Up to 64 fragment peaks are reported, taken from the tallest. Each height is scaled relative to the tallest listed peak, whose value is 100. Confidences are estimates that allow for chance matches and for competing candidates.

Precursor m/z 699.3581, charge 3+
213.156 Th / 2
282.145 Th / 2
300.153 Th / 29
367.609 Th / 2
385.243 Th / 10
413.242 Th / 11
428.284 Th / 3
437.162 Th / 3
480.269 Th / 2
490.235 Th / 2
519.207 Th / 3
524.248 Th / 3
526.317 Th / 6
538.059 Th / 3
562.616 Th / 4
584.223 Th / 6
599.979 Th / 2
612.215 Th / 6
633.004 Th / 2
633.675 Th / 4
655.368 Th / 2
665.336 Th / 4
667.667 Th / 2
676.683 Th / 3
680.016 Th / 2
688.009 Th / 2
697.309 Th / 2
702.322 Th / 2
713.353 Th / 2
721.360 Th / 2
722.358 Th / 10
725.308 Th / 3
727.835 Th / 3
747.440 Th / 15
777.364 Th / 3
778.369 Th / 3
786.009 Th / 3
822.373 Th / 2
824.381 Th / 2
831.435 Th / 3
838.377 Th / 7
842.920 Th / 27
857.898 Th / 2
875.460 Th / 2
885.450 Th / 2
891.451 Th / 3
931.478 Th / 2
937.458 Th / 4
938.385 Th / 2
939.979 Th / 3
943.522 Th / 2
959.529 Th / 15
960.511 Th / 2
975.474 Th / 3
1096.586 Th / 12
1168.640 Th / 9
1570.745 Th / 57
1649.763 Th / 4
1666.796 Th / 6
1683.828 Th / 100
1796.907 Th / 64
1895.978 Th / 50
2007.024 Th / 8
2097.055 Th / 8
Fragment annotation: 282.15 = b3-H2O, 300.15 = b3, 385.24 = a4, 413.24 = b4, 428.28 = y4, 480.27 = y8²⁺, 526.32 = b5, 655.37 = b6, 721.36 = y12²⁺, 747.44 = y6, 777.36 = y13-NH3²⁺, 939.98 = y16-NH3²⁺, 959.53 = y8, 975.47 = b17²⁺, 1096.59 = y9, 1570.75 = y13, 1666.80 = y14-NH3, 1683.83 = y14, 1796.91 = y15, 1895.98 = y16, 2007.02 = y17-H2O
First choice: AEVIIENC(+57.02)AHPDYRPALK, probability 99%
Modifications: carbamidomethylation on C8; Elemental formula: C92H146N26O28S; Theoretical neutral mass: 2095.0521 Da; Mass error: +0.2 ppm; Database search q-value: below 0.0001; Source protein: Succinyl-CoA:coenzyme A transferase (CCNA_03840, A0A0H3CG62); Location: 460-477; Neutral mass: 2095.052 Da; Residues the ladder does not order: A1-E2, N7-A9, P11-D12, Y13-R14, P15-L17

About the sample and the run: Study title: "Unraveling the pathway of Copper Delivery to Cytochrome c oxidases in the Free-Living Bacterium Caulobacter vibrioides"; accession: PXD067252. Sample: Caulobacter vibrioides NA1000. Sample details: strain: NA1000; material: whole cells. Protein cleavage by trypsin. The instrument in this experiment was timsTOF Pro.